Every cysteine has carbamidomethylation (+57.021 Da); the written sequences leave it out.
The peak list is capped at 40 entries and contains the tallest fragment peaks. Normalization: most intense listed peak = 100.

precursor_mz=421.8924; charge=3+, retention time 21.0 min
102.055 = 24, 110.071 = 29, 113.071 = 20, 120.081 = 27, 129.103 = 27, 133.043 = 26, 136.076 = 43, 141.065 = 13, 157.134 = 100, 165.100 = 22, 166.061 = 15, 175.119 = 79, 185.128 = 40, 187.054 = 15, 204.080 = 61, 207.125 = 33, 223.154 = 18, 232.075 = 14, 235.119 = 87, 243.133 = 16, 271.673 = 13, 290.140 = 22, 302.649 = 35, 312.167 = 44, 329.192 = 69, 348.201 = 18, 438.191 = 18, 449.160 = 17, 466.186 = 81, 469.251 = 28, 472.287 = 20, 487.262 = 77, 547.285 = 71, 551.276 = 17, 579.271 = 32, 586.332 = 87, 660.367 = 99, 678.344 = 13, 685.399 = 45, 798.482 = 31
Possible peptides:
* CAPHIVVGTPGR (near certain)
Formula: C54H90N18O15S
Calculated mass: 1262.6554 Da
Backbone bonds with an ion: 7 of 11
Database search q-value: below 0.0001
Measured neutral mass: 1262.655 Da
Stretches of unproven order: C1-A2, P3-H4, G8-T9, P10-G11
Labelled peaks: 235.119: internal-PH; 586.332: y(6)+; 466.186: b(4)+; 175.119: y(1)+; 487.262: y(5)+; 329.192: y(3)+; 204.080: a(2)+; 685.399: y(7)+; 312.167: y(3)-NH3+; 207.125: internal-PH-CO; 579.271: b(5)+; 798.482: y(8)+; 110.071: imm H; 469.251: y(5)-H2O+; 133.043: a(1)+; 290.140: b(5)++; 165.100: y(3)++; 438.191: a(4)+; 348.201: internal-PHI; 551.276: a(5)+; 232.075: b(2)+; 678.344: b(6)+

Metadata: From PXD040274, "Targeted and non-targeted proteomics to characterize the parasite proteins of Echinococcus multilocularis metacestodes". The sample was taken from Echinococcus multilocularis. The sample: material: metacestode vesicle tissue; method: nanoLC C18, Q Exactive, data-dependent label-free. The protease here was trypsin. The peptide ions were fragmented by HCD.